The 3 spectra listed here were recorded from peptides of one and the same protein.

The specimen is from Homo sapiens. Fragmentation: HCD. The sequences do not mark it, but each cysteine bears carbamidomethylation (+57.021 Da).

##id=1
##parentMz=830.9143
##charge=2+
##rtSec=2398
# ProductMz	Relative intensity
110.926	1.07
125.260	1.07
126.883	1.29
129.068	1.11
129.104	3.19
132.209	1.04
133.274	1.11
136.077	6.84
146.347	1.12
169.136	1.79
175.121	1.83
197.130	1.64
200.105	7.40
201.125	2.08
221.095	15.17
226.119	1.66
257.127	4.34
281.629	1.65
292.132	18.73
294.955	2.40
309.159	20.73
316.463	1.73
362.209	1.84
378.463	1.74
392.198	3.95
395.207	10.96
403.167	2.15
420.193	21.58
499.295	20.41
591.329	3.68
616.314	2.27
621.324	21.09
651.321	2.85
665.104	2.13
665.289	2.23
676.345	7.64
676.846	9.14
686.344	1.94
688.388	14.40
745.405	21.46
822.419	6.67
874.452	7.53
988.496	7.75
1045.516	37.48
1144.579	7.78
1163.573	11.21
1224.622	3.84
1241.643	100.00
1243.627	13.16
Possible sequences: {"YGAQPVGNEGPPVGYR": "firm"}
Identified fragments: y12 at 1241.64; y10 at 1045.52; b4 at 420.19; y7 at 745.41; y12^2 at 621.32; b3 at 292.13; b2 at 221.10; y6 at 688.39; y3 at 395.21; y13-NH3^2 at 676.85; y11 at 1144.58; y9 at 988.50; y13-H2O^2 at 676.35; y8 at 874.45; AQ internal at 200.11; immonium Y at 136.08; GAQ internal at 257.13; a4 at 392.20; y12-NH3 at 1224.62; y5 at 591.33; b6 at 616.31; b4-NH3 at 403.17; y1 at 175.12; PV-CO internal at 169.14; QP internal at 226.12; PV internal at 197.13; GA internal at 129.07

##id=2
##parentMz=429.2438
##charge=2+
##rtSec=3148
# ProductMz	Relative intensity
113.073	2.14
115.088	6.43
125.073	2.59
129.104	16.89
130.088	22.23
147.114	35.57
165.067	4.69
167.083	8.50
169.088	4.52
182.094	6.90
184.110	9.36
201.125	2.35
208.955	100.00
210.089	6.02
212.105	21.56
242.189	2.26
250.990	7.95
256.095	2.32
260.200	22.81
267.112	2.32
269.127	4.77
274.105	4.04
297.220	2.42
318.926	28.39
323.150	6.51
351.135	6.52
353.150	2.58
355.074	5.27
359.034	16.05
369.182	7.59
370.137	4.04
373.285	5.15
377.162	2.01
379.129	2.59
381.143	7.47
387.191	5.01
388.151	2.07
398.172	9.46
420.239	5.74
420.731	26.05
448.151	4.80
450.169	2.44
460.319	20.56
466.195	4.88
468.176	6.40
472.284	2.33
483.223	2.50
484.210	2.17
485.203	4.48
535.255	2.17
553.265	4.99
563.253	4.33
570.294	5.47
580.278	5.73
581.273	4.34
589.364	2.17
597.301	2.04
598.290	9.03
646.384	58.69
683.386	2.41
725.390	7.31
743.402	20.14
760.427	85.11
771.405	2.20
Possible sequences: {"PNGESLLK": "firm"}
Identified fragments: y7 at 760.43; y6 at 646.38; y1 at 147.11; prec-NH3^2 at 420.73; y2 at 260.20; y1-NH3 at 130.09; b2 at 212.11; y4 at 460.32; y7-NH3 at 743.40; y1-H2O at 129.10; b4 at 398.17; a2 at 184.11; b6 at 598.29; b4-NH3 at 381.14; b5-NH3 at 468.18; prec-H2O^2 at 420.24; b6-H2O at 580.28; a6 at 570.29; y3 at 373.29; GESL internal at 387.19; b3 at 269.13; b5 at 485.20; GES internal at 274.11; SL internal at 201.13; GES-H2O internal at 256.10; y2-H2O at 242.19; y5 at 589.36; NGES internal at 388.15

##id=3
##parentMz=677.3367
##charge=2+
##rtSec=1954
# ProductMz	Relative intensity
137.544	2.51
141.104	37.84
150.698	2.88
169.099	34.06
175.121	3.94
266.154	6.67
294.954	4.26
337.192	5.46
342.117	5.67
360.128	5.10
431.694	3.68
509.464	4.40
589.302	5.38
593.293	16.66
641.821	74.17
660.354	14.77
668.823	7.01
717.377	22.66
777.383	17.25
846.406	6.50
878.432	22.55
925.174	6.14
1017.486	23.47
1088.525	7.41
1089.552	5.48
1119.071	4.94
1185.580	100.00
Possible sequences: {"APPAGNEGPPAGYR": "firm"}
Identified fragments: y12 at 1185.58; y13^2 at 641.82; a2 at 141.10; b2 at 169.10; y10 at 1017.49; y7 at 717.38; y12^2 at 593.29; y6 at 660.35; y11 at 1088.53; prec-NH3^2 at 668.82; b3 at 266.15; b4 at 337.19; y1 at 175.12

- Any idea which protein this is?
  Postacrosomal sheath WW domain-binding protein (WBP2NL, Q6ICG8).

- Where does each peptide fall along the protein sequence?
  PNGESLLK (17-24), YGAQPVGNEGPPVGYR (196-211), APPAGNEGPPAGYR (261-274).

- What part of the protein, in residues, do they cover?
  38 of 309 amino acid residues (12%).